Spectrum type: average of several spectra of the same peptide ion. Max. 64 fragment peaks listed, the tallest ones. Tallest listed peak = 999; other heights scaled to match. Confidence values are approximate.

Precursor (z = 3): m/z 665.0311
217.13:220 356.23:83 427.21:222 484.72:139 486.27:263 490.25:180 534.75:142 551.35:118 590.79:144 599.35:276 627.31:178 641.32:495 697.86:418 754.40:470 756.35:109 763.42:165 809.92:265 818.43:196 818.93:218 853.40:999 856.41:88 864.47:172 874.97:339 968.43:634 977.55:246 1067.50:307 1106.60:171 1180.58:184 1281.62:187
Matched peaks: a2 (217.13); y7^2 (427.21); y8^2 (484.72); b4 (486.27); y4 (490.25); y10^2 (590.79); b5 (599.35); y5 (627.31); y11^2 (641.32); y12^2 (697.86); y13^2 (754.40); y6 (756.35); y14-17^2 (809.92); y14^2 (818.43); y14^2+i (818.93); y7 (853.40); y15^2 (874.97); y8 (968.43); y9 (1067.50); y10 (1180.58); y11 (1281.62)
Peptide: MILQLITLVDPEHEVSR [0.99]
Modifications: none
Formula: C88H149N23O27S
Intensity explained: 84%
Backbone bonds with an ion: 12 of 16
Residues the ladder does not order: M1-I2, E14-R17

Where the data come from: Source organism: Zea mays. Fragmentation was carried out by CID.